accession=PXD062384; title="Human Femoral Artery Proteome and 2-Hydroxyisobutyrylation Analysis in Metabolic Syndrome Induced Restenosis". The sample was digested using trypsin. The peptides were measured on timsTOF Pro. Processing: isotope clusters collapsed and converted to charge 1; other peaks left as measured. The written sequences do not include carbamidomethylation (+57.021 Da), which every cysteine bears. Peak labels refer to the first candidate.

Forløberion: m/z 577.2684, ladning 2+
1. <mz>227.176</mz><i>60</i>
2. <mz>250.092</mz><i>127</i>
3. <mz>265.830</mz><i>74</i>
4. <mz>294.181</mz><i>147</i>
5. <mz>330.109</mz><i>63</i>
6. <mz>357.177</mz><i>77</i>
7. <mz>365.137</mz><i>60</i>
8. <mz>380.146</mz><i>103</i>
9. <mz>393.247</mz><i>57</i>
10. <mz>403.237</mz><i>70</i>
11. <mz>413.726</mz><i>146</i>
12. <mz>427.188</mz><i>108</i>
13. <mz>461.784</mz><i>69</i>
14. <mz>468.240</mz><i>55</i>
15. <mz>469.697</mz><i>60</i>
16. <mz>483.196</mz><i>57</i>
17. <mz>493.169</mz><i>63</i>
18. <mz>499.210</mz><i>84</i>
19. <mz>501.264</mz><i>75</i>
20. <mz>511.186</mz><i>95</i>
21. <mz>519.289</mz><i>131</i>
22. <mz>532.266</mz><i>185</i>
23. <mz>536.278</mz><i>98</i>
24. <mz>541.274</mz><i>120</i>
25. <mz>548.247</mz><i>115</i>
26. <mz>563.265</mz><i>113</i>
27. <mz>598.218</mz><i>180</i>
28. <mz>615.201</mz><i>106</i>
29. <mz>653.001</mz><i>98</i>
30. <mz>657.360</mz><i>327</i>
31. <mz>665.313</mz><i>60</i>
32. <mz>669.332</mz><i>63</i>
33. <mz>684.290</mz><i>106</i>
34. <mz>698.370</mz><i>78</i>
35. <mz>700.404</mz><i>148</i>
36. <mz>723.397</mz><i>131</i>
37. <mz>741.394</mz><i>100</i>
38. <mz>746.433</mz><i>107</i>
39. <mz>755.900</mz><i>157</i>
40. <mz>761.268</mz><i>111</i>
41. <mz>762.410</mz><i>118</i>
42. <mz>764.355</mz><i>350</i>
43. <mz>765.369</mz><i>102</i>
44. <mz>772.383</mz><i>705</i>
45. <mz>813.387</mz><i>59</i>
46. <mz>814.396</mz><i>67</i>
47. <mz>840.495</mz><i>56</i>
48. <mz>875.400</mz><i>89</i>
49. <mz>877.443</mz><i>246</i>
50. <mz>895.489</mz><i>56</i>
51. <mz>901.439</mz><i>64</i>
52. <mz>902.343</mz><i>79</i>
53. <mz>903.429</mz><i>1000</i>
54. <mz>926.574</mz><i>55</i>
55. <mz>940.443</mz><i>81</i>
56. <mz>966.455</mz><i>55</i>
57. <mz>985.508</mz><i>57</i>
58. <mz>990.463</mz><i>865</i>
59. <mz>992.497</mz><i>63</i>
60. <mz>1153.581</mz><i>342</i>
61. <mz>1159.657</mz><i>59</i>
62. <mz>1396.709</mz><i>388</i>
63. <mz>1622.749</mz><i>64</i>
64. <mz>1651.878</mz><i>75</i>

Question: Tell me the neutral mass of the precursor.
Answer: 1152.522 Da, the result of (m/z minus 1.00728) times 2.

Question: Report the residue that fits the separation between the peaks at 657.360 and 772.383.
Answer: It works out to 115.023, which fits aspartate (D) (residue mass 115.027).

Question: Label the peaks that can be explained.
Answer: 294.18 (y2), 380.15 (DTY internal), 393.25 (y3), 511.19 (MDTY internal), 598.22 (b5), 657.36 (y5), 761.27 (b6), 772.38 (y6), 903.43 (y7), 990.46 (y8)

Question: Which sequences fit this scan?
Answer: YSMDTYVFK
Chance of being right: 0.90

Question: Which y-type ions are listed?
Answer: y2, y3, y5, y6, y7 and y8.

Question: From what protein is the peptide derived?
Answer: Ubiquitin-conjugating enzyme E2 variant 3 (UEVLD, Q8IX04), residues 37 to 45.